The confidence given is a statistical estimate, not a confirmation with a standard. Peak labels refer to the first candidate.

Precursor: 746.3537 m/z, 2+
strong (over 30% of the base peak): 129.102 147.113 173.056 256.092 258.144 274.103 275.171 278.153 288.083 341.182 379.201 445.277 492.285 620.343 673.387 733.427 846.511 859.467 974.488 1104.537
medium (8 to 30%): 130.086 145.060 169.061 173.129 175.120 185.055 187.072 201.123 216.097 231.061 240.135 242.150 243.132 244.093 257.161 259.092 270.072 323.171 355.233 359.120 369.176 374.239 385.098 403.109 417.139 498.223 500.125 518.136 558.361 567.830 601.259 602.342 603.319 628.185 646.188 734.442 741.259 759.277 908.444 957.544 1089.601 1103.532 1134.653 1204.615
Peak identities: y1 +K (147.113), y2 +M (278.153), y3 +T (379.201), y4 +I (492.285), y5 +Q (620.343), y6 +I (733.427), y7 +L (846.511), y9 +DQ (1089.601), y10 +D (1204.615), b2 +DG (173.056), b3 +D (288.083), b4 +D (403.109), b5 +D (518.136), b7 +QL (759.277), y1-H2O (129.102), y1-NH3 (130.086), y5-NH3 (603.319), y8-NH3 (957.544), b3-H2O (270.072), b4-H2O (385.098), b5-H2O (500.125), b6-H2O (628.185), a2 (145.060), internal DQ-CO (216.097), internal DD (231.061), internal QL (242.150), internal DQ (244.093), internal QLI (355.233), internal DDQ (359.120)
Interpretation: DGDDDQLIQITMK, almost certain
Formula: C61H102N16O25S; Theoretical neutral mass: 1490.6923 Da; Protein: Microsomal triglyceride transfer protein large subunit (MTTP, P55157); Protein positions: 73-85; Protein's organism: Homo sapiens; Neutral mass: 1490.693 Da; Stretches of unproven order: D1-G2

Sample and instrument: The sample was sourced from Homo sapiens. Recorded for this sample: run type: fraction series; strain: Hep3B; material: cells; health: hepatocellular carcinoma; method: Q Exactive, data-dependent LC-MS/MS; fraction: fraction 22. How were the ions fragmented? By HCD.